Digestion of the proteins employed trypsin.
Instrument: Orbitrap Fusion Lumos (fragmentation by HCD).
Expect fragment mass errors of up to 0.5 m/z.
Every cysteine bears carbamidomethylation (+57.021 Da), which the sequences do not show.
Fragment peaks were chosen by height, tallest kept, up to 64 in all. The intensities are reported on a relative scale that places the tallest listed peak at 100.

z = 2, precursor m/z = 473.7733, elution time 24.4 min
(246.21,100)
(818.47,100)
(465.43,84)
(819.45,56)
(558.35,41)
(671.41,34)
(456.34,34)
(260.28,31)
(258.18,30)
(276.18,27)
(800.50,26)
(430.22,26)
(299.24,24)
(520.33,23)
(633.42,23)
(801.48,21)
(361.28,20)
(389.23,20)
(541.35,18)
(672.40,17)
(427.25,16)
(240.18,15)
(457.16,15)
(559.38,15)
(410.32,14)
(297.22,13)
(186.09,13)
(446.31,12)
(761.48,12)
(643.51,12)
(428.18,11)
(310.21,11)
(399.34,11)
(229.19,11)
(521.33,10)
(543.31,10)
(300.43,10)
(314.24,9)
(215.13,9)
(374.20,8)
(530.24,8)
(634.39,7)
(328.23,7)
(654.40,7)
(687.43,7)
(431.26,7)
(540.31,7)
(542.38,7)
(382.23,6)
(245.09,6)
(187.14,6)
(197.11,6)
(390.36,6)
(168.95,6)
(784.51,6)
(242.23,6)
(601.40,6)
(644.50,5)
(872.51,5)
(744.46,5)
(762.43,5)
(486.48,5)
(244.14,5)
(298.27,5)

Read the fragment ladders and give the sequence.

For precursor m/z 473.7733 and charge 2+: neutral mass 945.532 Da.

For the y series, read from the C-terminus and start from water plus a proton (19.018):
y2 276.18: +257.16 = a mass that would fit A + W, or C(+57.02) + P, or E + K/Q, or R + T
y3 389.23: +113.05 = L/I
y4 520.33: +131.10 = M
y5 633.42: +113.09 = L/I
y6 761.48: +128.06 = K/Q
y7 818.47: +56.99 = G
Gap between the last y ion and the whole peptide (MH+): 128.07 = K/Q

The b series is read from the N-terminus and starts from a proton (1.007):
b2 186.09: +185.08 = a mass that would fit A + N, or G + K/Q
b3 314.24: +128.15 = K/Q
b4 427.25: +113.01 = L/I
b5 558.35: +131.10 = M
b6 671.41: +113.06 = L/I
b7 800.50: +129.09 = E
(MH+ - H2O) less the final b ion: 128.03 = K/Q

Peptide matched to the spectrum: KGQIMIEK, computed mass 945.532 Da. Telling L from I or K from Q takes more than these masses.

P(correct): 0.99
What each peak is: y7 at 818.47, y7 M+1 at 819.45, b5 at 558.35, b6 at 671.41, y2-H2O at 258.18, y2 at 276.18, b7 at 800.50, y4 at 520.33, y5 at 633.42, y3 at 389.23, b5-NH3 at 541.35, b6 M+1 at 672.40, b4 at 427.25, b5 M+1 at 559.38, b3-NH3 at 297.22, b2 at 186.09, y6 at 761.48, a4 at 399.34, y4 M+1 at 521.33, b3 at 314.24, y5 M+1 at 634.39, b6-NH3 at 654.40, b5-H2O at 540.31, b5-NH3 M+1 at 542.38, y3 M+1 at 390.36, y6-NH3 at 744.46, y6 M+1 at 762.43